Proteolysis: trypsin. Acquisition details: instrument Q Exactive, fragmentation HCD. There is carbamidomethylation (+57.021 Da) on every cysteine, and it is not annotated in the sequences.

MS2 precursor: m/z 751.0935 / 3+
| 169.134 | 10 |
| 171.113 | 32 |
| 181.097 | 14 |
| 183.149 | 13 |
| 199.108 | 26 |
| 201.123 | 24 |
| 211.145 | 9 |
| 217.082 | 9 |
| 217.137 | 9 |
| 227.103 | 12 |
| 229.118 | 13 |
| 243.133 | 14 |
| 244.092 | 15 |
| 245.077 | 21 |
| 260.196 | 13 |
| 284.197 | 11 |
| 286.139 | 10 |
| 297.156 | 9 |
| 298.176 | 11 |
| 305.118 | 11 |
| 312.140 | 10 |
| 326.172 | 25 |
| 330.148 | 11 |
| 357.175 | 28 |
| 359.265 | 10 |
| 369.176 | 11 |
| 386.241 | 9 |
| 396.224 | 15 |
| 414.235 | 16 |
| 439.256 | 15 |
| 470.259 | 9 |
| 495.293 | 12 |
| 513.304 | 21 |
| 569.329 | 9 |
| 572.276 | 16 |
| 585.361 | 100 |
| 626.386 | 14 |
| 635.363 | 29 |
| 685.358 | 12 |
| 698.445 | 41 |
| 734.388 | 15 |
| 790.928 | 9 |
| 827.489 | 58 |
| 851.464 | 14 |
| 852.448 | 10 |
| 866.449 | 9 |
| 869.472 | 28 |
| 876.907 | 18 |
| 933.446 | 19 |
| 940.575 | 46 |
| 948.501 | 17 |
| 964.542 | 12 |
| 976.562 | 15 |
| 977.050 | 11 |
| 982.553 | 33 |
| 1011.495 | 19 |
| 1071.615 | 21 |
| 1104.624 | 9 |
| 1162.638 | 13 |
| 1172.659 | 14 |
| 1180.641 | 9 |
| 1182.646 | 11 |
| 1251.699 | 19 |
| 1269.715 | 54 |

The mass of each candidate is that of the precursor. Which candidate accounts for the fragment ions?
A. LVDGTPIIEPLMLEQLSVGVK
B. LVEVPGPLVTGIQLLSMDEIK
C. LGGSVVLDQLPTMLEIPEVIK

C
The counts of b and y ions that match are 0 for A, 2 for B and 16 for C.

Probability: 0.99
Ion assignments: 171.113 [b2]; 181.097 [internal PT-18]; 183.149 [internal LP-28]; 199.108 [internal PT]; 201.123 [internal LD-28]; 211.145 [internal LP]; 227.103 [internal PE]; 229.118 [internal LD]; 243.133 [internal LE]; 244.092 [internal DQ]; 260.196 [y2]; 297.156 [b4-18]; 312.140 [internal PTM-18]; 326.172 [internal PEV]; 330.148 [internal PTM]; 357.175 [internal LDQ]; 359.265 [y3]; 386.241 [a5]; 396.224 [b5-18]; 414.235 [b5]; 439.256 [internal IPEV]; 470.259 [internal LDQL]; 495.293 [b6-18]; 513.304 [b6]; 572.276 [internal PTMLE]; 585.361 [y5]; 626.386 [b7]; 635.363 [y11^2]; 685.358 [internal PTMLEI]; 698.445 [y6]; 827.489 [y7]; 851.464 [b9-18]; 852.448 [b9-17]; 869.472 [b9]; 940.575 [y8]; 964.542 [b10-18]; 982.553 [b10]; 1071.615 [y9]; 1162.638 [b12-18]; 1172.659 [y10]; 1251.699 [y11-18]; 1269.715 [y11]